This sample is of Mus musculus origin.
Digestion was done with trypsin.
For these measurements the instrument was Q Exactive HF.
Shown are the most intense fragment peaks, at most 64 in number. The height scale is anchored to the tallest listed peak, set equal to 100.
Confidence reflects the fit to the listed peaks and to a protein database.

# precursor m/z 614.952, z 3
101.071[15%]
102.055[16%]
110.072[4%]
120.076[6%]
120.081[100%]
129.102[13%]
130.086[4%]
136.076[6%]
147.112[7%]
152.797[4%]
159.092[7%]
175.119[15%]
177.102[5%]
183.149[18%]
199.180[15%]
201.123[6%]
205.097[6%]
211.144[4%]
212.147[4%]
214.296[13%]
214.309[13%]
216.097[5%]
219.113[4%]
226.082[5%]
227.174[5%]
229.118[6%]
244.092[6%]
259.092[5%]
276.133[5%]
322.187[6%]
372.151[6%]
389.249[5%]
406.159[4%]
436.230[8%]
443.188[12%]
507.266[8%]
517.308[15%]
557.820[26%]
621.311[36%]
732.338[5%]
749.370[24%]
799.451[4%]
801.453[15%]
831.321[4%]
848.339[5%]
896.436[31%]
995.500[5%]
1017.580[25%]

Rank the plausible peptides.
* NEQAFEEVFQNANFR, 99%

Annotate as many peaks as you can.
101.071 imm Q, 102.055 imm E, 120.081 imm F, 175.119 y(1), 201.123 int EV-28, 216.097 a(2), 219.113 int AF, 226.082 b(2)-18, 229.118 int EV, 244.092 b(2), 259.092 int EE, 276.133 int FQ, 322.187 y(2), 372.151 b(3), 406.159 int FEE, 436.230 y(3), 443.188 b(4), 507.266 y(4), 621.311 y(5), 732.338 y(6)-17, 749.370 y(6), 831.321 b(7)-17, 848.339 b(7), 896.436 y(7), 995.500 y(8)

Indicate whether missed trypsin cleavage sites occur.
No missed cleavages.

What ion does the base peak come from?
Identity of m/z 120.081: imm F - the immonium ion of phenylalanine.

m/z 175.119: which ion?
The peak at m/z 175.119 is y(1): the last residue (R), charge 1+.